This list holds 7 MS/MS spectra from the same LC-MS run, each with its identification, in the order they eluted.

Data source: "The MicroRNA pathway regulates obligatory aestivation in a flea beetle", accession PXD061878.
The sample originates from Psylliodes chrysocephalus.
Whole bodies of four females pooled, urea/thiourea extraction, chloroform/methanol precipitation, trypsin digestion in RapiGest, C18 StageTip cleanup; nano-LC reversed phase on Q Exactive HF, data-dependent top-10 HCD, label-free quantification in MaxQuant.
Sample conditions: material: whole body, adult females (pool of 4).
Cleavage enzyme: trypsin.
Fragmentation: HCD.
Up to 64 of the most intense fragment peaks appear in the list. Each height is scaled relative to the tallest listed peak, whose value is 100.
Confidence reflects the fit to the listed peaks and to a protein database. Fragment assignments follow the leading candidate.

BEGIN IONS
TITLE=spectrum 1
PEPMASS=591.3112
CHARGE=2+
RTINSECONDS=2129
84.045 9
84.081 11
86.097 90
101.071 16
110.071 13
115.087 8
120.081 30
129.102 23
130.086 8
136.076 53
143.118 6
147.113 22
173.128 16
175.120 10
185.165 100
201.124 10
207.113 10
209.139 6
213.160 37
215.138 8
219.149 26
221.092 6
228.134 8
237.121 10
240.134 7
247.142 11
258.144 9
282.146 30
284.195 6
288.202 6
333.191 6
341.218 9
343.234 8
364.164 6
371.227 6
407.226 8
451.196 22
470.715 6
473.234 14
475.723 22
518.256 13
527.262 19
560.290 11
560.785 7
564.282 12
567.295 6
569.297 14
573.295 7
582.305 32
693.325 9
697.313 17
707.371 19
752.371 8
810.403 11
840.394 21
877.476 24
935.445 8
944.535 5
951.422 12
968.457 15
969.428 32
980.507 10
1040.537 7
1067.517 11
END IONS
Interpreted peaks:
147.113	y1 +K
364.164	y3 +GC(cam)
451.196	y4 +S
564.282	y5 +I
693.325	y6 +E
840.394	y7 +F
968.457	y8 +Q
1067.517	y9 +V
213.160	b2 +LV
341.218	b3 +Q
129.102	y1-H2O
130.086	y1-NH3
951.422	y8-NH3
475.723	y8-H2O 2+
185.165	a2
173.128	int(IS-CO)
201.124	int(IS)
228.134	int(VQ)
240.134	int(ISG-H2O)
258.144	int(ISG)
84.045	imm E-H2O
84.081	imm K-NH3
86.097	imm L/I
101.071	imm Q
120.081	imm F
Possible identities:
  LVQFEISGC(cam)K with an M+1 precursor (90%)
Elemental formula: C52H85N13O16S | Matched intensity: 51% | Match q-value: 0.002 | Organism: Psylliodes chrysocephalus | Order taken from the database: G8-C9

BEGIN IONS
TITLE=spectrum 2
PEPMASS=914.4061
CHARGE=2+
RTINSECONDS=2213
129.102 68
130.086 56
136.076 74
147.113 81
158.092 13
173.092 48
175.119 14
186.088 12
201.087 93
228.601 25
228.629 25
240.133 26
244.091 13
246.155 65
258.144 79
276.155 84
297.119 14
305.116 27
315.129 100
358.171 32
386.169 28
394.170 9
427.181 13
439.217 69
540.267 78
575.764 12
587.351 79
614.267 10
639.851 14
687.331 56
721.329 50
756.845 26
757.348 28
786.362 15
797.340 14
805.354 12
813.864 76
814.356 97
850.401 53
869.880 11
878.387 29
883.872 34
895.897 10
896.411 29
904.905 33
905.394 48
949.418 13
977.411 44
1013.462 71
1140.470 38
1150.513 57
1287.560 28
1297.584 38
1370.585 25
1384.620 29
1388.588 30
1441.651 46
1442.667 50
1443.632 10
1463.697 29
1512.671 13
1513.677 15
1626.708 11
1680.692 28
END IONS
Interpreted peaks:
147.113	y1 +K
276.155	y2 +E
439.217	y3 +Y
540.267	y4 +T
687.331	y5 +F
850.401	y6 +Y
1013.462	y7 +Y
1150.513	y8 +H
575.764	y8 2+
1297.584	y9 +F
1384.620	y10 +S
1441.651	y11 +G
721.329	y11 2+
1512.671	y12 +A
756.845	y12 2+
1626.708	y13 +N
813.864	y13 2+
878.387	y14 2+ +E
201.087	b2 +AE
315.129	b3 +N
386.169	b4 +A
814.356	b8
977.411	b9 +Y
1140.470	b10 +Y
1287.560	b11 +F
1388.588	b12 +T
1680.692	b14 +YE
129.102	y1-H2O
130.086	y1-NH3
258.144	y2-H2O
805.354	y13-NH3 2+
869.880	y14-NH3 2+
297.119	b3-H2O
1370.585	b12-H2O
173.092	a2
358.171	a4
949.418	a9
904.905	precursor-H2O 2+
905.394	precursor-NH3 2+
158.092	int(NA-CO)
186.088	int(NA)
244.091	int(EN)
136.076	imm Y
757.348	y12 2+ isotope
1513.677	y12 isotope
Possible identities:
  AENAGSFHYYFTYEK with an M+1 precursor (99%)
Elemental formula: C86H111N19O26 | Matched intensity: 80% | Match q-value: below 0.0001 | Organism: Psylliodes chrysocephalus | Order taken from the database: none

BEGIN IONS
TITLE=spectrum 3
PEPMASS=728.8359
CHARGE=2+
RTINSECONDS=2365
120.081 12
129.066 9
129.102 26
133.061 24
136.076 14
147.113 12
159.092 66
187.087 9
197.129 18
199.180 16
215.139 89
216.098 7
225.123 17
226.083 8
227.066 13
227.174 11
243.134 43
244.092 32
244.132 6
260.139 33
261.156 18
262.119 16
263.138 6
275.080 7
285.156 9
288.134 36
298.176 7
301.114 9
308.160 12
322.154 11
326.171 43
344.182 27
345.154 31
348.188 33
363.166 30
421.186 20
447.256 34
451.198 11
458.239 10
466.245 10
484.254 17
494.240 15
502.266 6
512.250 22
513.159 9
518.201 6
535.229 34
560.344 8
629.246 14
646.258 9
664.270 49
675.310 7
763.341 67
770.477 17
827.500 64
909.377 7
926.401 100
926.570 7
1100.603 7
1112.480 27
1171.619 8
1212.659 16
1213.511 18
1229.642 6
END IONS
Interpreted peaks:
147.113	y1 +K
261.156	y2 +N
421.186	y3 +C(cam)
535.229	y4 +N
664.270	y5 +E
763.341	y6 +V
926.401	y7 +Y
1112.480	y8 +W
243.134	b2 +EL
344.182	b3 +T
129.102	y1-H2O
244.132	y2-NH3
518.201	y4-NH3
646.258	y5-H2O
909.377	y7-NH3
225.123	b2-H2O
326.171	b3-H2O
512.250	b4-H2O
675.310	b5-H2O
215.139	a2
216.098	int(EN-CO)
226.083	int(EN-H2O)
244.092	int(EN)
260.139	int(TW-CO)
263.138	int(YV)
275.080	int(NC(cam))
288.134	int(TW)
451.198	int(TWY)
136.076	imm Y
159.092	imm W
Possible identities:
  ELTWYVENC(cam)NK with an M+1 precursor (99%)
Elemental formula: C64H94N16O21S | Matched intensity: 61% | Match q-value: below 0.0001 | Organism: Psylliodes chrysocephalus | Order taken from the database: E1-L2

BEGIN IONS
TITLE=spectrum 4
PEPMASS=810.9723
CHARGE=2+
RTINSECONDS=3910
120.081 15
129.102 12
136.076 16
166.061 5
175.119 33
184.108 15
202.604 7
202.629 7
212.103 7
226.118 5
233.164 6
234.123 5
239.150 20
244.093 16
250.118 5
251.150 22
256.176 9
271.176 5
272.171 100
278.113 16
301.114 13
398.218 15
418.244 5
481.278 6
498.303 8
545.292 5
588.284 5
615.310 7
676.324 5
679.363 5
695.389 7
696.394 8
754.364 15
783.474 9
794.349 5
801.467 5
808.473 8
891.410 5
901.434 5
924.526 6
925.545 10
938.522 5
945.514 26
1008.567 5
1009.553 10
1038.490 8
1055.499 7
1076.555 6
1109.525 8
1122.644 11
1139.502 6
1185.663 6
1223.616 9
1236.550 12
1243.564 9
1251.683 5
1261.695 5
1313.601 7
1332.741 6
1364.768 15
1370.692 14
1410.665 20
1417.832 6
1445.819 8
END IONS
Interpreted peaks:
175.119	y1 +R
695.389	y5
808.473	y6 +I
256.176	b2 +VR
498.303	b4 +LE
271.176	y2-NH3
418.244	y3-NH3
239.150	b2-NH3
481.278	b4-NH3
120.081	imm F
136.076	imm Y
696.394	y5 isotope
Possible identities:
  VRLEIAEIPYFIR with an M+2 precursor (99%)
Elemental formula: C77H123N19O19 | Matched intensity: 20% | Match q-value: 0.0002 | Organism: Psylliodes chrysocephalus | Order taken from the database: V1-R2, L3-E4, I5-E7, P9-I12

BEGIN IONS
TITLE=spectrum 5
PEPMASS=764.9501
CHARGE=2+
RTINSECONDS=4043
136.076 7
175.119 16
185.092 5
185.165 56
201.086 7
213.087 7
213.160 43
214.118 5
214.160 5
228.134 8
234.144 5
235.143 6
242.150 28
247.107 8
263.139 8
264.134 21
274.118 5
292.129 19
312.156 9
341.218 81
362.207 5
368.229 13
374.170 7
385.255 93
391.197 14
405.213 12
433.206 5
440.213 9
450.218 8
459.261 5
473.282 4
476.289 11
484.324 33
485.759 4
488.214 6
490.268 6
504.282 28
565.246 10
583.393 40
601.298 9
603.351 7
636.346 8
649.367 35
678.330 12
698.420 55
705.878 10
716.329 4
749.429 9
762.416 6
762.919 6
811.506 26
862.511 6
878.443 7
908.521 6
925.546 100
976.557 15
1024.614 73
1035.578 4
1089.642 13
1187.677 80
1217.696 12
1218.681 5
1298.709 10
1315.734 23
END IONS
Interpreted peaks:
175.119	y1 +R
385.255	y3 +PL
484.324	y4 +V
583.393	y5 +V
698.420	y6 +D
811.506	y7 +L
925.546	y8 +N
1024.614	y9 +V
1187.677	y10 +Y
1315.734	y11 +Q
213.160	b2 +VL
341.218	b3 +Q
504.282	b4 +Y
603.351	b5 +V
368.229	y3-NH3
908.521	y8-NH3
1298.709	y11-NH3
649.367	y11-H2O 2+
185.165	a2
476.289	a4
214.118	int(VN)
228.134	int(NL)
235.143	int(YV-CO)
242.150	int(LQ)
263.139	int(YV)
264.134	int(QY-CO)
292.129	int(QY)
391.197	int(QYV)
405.213	int(LQY)
490.268	int(YVNL)
136.076	imm Y
214.160	b2 isotope
Possible identities:
  VLQYVNLDVVPLR with an M+1 precursor (99%)
Elemental formula: C71H118N18O19 | Matched intensity: 80% | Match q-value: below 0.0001 | Organism: Psylliodes chrysocephalus | Order taken from the database: V1-L2, P11-L12

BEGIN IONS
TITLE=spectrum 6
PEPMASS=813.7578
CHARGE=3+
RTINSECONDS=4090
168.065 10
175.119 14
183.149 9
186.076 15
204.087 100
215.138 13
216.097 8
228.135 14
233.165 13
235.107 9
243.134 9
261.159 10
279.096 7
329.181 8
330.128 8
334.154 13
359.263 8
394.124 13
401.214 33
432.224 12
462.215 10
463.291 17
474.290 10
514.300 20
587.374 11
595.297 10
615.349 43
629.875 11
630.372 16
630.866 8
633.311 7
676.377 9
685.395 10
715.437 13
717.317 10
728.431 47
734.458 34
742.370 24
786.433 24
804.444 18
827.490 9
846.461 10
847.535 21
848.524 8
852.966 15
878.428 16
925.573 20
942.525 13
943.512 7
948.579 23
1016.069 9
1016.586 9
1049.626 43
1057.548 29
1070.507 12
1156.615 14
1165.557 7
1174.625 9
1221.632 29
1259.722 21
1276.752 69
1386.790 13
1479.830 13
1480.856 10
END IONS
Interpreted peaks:
175.119	y1 +R
401.214	y3 +PE
514.300	y4 +L
615.349	y5 +T
728.431	y6 +I
827.490	y7 +V
942.525	y8 +D
1057.548	y9 +D
1156.615	y10 +V
804.444	y15 2+
852.966	y16 2+ +P
261.159	b2 +IF
717.317	b7-NH3
1165.557	b12-H2O
233.165	a2
330.128	int(VDD)
Possible identities:
  IFTSNGNPPPGTVVDDVITLPER with an M+1 precursor (98%)
Elemental formula: C108H172N28O36 | Matched intensity: 27% | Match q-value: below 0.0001 | Organism: Psylliodes chrysocephalus | Order taken from the database: I1-F2, T3-N7, P9-V13, P21-E22

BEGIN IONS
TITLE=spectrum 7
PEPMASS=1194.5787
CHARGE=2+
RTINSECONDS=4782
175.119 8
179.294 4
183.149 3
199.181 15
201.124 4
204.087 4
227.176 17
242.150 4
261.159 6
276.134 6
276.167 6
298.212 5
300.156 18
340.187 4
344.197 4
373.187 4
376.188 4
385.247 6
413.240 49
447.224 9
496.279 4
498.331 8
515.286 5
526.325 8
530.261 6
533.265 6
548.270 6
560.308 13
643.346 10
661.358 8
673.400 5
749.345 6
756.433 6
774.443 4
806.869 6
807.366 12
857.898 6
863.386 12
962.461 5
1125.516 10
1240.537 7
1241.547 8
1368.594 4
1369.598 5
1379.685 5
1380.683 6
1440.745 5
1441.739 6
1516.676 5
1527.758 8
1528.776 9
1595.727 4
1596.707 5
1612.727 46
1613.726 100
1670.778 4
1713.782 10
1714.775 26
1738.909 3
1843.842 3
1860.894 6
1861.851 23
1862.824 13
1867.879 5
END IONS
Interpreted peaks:
175.119	y1 +R
276.167	y2 +T
533.265	y4 +QE
749.345	y6 +SE
863.386	y7 +N
962.461	y8 +V
1125.516	y9 +Y
1240.537	y10 +D
1369.598	y11 +Q(deam)
1516.676	y12 +F
1613.726	y13 +P
807.366	y13 2+
1714.775	y14 +T
857.898	y14 2+
1861.851	y15 +F
227.176	b2 +II
298.212	b3 +A
413.240	b4 +D
526.325	b5 +I
673.400	b6 +F
774.443	b7 +T
1595.727	y13-H2O
1596.707	y13-NH3
1843.842	y15-H2O
756.433	b7-H2O
199.181	a2
385.247	a4
498.331	a5
261.159	int(IF)
300.156	int(IAD)
376.188	int(DIF)
447.224	int(ADIF)
1241.547	y10 isotope
Possible identities:
  IIADIFTPFQ(deam)DYVNSEQETR with an M+1 precursor (90%)
Elemental formula: C107H159N25O37 | Matched intensity: 65% | Organism: Psylliodes chrysocephalus | Order taken from the database: S15-E16, Q17-E18